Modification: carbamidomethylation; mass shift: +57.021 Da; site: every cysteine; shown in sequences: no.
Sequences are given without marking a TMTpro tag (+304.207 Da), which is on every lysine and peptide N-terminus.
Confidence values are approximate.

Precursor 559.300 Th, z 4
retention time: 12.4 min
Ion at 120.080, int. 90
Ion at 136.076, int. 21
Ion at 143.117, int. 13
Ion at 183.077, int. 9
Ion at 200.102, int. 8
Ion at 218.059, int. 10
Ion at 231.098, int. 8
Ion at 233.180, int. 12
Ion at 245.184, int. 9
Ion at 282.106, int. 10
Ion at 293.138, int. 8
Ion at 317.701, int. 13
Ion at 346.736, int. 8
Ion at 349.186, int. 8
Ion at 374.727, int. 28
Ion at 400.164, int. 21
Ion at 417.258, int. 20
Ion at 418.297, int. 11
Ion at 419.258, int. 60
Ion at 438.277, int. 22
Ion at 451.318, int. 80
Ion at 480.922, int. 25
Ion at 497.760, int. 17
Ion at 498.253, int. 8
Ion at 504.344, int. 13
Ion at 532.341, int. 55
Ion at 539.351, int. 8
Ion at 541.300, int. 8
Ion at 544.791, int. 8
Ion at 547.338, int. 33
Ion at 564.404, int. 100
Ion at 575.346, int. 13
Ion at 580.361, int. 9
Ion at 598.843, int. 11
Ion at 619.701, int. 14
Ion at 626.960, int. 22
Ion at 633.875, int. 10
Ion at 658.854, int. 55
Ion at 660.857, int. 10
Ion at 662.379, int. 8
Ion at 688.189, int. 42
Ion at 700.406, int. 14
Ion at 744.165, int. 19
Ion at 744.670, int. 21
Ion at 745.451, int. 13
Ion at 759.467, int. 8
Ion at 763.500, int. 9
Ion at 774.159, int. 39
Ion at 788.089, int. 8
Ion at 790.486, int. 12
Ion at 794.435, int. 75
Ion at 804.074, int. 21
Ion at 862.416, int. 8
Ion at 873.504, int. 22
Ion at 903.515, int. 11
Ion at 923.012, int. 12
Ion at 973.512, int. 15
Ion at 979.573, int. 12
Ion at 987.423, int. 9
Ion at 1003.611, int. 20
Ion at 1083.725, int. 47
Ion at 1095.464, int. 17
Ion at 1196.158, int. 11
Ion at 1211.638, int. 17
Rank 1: NLFDMCGISEAQLK
Assignment confidence: near certain
Also possible: nothing close
Elemental formula: C85[13C]14H162N20[15N]4O29S2; Calculated mass: 2233.1732 Da; Matched intensity: 38%; Protein's organism: Homo sapiens; Precursor neutral mass: 2233.171 Da; Order not fixed by the main ion series: F3-D4, M5-C6, G7-I8, S9-E10
Peak identities: 120.080 -> immonium F | 346.736 -> y3++ | 419.258 -> b1 | 451.318 -> y1 | 504.344 -> a2 | 532.341 -> b2 | 564.404 -> y2 | 575.346 -> y8++ | 662.379 -> b3-NH3 | 763.500 -> y4 | 794.435 -> b4 | 979.573 -> y6

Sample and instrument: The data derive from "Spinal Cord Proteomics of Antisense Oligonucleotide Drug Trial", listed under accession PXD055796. The biological material was derived from Homo sapiens. Urea lysis, LysC/trypsin digestion, HLB desalting, TMT labelling with a pooled internal standard per batch, high-pH reversed-phase offline fractionation, nano C18 180-min gradient, data-dependent HCD MS/MS on Orbitrap Astral. Sample conditions: run type: fraction series; material: spinal cord tissue; extract: high-pH reversed-phase peptide fraction; fraction: 06. Proteolytic enzyme: trypsin. Fragmentation was carried out by HCD, with Orbitrap Astral as the instrument.